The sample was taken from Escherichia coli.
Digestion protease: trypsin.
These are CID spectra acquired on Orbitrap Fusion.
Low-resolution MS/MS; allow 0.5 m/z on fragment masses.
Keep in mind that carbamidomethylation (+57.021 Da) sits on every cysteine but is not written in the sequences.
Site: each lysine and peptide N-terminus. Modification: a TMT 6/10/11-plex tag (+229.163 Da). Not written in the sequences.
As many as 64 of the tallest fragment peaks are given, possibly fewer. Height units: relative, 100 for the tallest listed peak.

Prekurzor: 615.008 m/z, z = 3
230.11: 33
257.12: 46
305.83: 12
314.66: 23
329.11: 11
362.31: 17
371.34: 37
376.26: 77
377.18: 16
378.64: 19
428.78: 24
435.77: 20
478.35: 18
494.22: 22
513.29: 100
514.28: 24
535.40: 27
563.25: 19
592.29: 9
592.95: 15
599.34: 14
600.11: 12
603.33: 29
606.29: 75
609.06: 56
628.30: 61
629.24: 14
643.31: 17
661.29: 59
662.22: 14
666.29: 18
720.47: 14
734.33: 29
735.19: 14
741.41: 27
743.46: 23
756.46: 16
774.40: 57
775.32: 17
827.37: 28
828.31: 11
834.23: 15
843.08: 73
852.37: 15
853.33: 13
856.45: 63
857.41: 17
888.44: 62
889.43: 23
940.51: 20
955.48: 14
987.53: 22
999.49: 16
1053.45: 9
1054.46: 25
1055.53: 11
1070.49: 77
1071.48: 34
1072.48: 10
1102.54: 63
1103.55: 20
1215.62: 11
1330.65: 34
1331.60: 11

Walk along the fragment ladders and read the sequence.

In neutral form, the 3+ precursor at m/z 615.008 has a mass of 1842.002 Da.

Start at 19.018 (water plus a proton) and follow the y series from the C-terminus:
y1 376.26: +357.24 = K(+229.16)
y2 513.29: +137.03 = H
y3 628.30: +115.01 = D
y4 741.41: +113.11 = L/I
y5 856.45: +115.04 = D
y6 955.48: +99.03 = V
Subtracting the last y ion from MH+: 887.53 = residues not identified by this step

b series, N-terminal residue first, counted from a proton (1.007):
b(n) 661.29: +660.28 = residues not identified by this step
b(n) 774.40: +113.11 = L/I
b(n) 888.44: +114.04 = N
b(n) 987.53: +99.09 = V
b(n) 1102.54: +115.01 = D
b(n) 1215.62: +113.08 = L/I
b(n) 1330.65: +115.03 = D
How far from the last b ion to MH+ minus water? 494.35 = perhaps H + K(+229.16) (order unknown)

Putting the steps together: [gap 660.28]LNVDLDHK. This is not a full sequence. L = Leu or Ile.

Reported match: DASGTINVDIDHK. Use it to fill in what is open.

660.28: [TMT6plex]-DASGT, 660.328 by calculation
Calculated mass 1841.989 Da; observed 1842.002 Da.

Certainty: almost certain
Fragment matches: y2 (513.29) | y1 (376.26) | b9 (1102.54) | y5 (856.45) | b7 (888.44) | y3 (628.30) | b5 (661.29) | b6 (774.40) | prec-H2O 3+ (609.06) | y2 2+ (257.12) | y4 2+ (371.34) | b11 (1330.65) | b12 2+ (734.33) | y7 2+ (535.40) | y4 (741.41) | y5 2+ or y9 3+ (428.78) | y2 iso1 (514.28) | b7 iso1 (889.43) | y3 2+ (314.66) | b8 (987.53) | b8 2+ (494.22) | b7-H2O 2+ (435.77) | b9 iso1 (1103.55) | y6 2+ (478.35) | b11 2+ (666.29) | b5-H2O (643.31) | b6 iso1 (775.32) | y5 iso1 (857.41) | y1 iso1 (377.18) | y6 (955.48) | y3 iso1 (629.24) | b5 iso1 (662.22) | b10-H2O 2+ (599.34) | b11 iso1 (1331.60) | b10 (1215.62) | y8 2+ (592.29)